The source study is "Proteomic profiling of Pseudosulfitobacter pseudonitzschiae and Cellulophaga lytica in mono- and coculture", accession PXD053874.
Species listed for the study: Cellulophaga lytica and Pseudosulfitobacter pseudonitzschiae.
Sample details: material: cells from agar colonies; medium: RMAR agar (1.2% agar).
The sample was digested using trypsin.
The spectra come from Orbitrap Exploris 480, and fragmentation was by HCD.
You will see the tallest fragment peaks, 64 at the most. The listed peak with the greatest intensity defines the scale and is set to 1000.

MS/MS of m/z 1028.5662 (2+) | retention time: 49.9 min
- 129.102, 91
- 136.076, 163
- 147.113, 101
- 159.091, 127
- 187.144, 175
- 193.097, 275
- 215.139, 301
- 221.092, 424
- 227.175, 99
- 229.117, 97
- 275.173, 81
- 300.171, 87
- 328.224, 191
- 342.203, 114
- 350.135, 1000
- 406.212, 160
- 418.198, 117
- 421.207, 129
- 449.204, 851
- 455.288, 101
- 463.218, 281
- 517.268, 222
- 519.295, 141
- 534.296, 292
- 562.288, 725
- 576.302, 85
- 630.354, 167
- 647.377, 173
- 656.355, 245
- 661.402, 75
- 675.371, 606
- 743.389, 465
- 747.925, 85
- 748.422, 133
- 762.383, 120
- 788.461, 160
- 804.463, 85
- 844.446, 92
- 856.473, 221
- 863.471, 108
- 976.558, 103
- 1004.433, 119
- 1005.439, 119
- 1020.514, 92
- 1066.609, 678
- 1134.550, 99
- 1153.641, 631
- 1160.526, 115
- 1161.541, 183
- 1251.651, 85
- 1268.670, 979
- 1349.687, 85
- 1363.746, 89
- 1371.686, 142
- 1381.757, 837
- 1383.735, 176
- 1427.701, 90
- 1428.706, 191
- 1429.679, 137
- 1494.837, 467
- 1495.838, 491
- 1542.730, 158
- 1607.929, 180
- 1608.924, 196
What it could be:
* GYEVLLLDSPIISHLMQK, 99%
Modified residues: none; Elemental formula: C94H154N22O27S; Calculated mass: 2055.1074 Da; Share of listed intensity explained: 75%; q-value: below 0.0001; From protein: Chaperone protein HtpG (Celly_0492, F0R9Z8); Location: 454-471
Explained peaks:
* 129.10 = y1-H2O
* 136.08 = imm. Y
* 147.11 = y1
* 193.10 = a2
* 221.09 = b2
* 227.18 = int. LL
* 229.12 = int. EV
* 275.17 = y2
* 342.20 = int. EVL
* 350.14 = b3
* 406.21 = y3
* 421.21 = a4
* 449.20 = b4
* 455.29 = int. EVLL
* 519.30 = y4
* 534.30 = a5
* 562.29 = b5
* 647.38 = a6
* 656.36 = y5
* 661.40 = int. PIISHL
* 675.37 = b6
* 743.39 = y6
* 747.93 = y13^2
* 748.42 = y13^2 13C
* 788.46 = b7
* 804.46 = y14^2
* 856.47 = y7
* 1066.61 = y9
* 1153.64 = y10
* 1251.65 = y11-NH3
* 1268.67 = y11
* 1363.75 = y12-H2O
* 1381.76 = y12
* 1494.84 = y13
* 1495.84 = y13 13C
* 1607.93 = y14
* 1608.92 = y14 13C